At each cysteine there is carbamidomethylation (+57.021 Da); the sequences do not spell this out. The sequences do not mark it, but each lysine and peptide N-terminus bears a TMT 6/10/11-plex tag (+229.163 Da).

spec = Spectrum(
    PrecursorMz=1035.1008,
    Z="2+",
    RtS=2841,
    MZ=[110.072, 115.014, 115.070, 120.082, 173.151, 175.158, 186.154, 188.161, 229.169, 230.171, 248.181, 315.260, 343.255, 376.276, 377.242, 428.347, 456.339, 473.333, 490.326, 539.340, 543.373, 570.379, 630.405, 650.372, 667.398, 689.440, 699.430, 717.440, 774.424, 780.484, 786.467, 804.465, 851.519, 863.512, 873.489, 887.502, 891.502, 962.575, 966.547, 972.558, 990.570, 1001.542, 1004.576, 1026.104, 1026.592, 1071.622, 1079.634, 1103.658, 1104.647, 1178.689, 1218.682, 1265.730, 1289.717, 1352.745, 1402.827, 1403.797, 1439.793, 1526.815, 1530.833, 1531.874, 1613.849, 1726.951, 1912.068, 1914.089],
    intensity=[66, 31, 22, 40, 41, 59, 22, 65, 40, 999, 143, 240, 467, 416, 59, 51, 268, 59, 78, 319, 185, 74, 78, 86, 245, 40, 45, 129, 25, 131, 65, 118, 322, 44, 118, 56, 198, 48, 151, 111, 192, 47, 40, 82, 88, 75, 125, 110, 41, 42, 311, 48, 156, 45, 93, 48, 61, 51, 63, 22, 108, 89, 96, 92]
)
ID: LLSSSSSVIDALQYK
Reliability: high
Other candidates: none
Formula: C87[13C]8H159N19[15N]2O29 | Error: +2.4 ppm | Intensity explained: 80% | Protein's organism: Homo sapiens | Termini: one end was not made by the enzyme
Ions assigned:
376.276 y1
539.340 y2
667.398 y3
780.484 y4
851.519 y5
966.547 y6
1079.634 y7
1178.689 y8
1265.730 y9
1439.793 y11
1526.815 y12
1613.849 y13
1726.951 y14
343.255 b1
456.339 b2
543.373 b3
630.405 b4
717.440 b5
804.465 b6
891.502 b7
990.570 b8
1103.658 b9
1218.682 b10
1289.717 b11
650.372 y3-NH3
699.430 b5-H2O
786.467 b6-H2O
873.489 b7-H2O
972.558 b8-H2O
315.260 a1
428.347 a2
689.440 a5
962.575 a8
1026.104 precursor-H2O++
1026.592 precursor-NH3++
230.171 tag ion

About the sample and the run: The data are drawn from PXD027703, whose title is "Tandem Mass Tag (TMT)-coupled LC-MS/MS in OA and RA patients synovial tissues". Material from Homo sapiens was analysed. Sample conditions: run type: fraction series; material: synovial tissue; mixed groups: rheumatoid arthritis pools and osteoarthritis pools; extract: high pH reversed-phase peptide fraction. Protease used: trypsin. Run on Q Exactive, fragmented with HCD.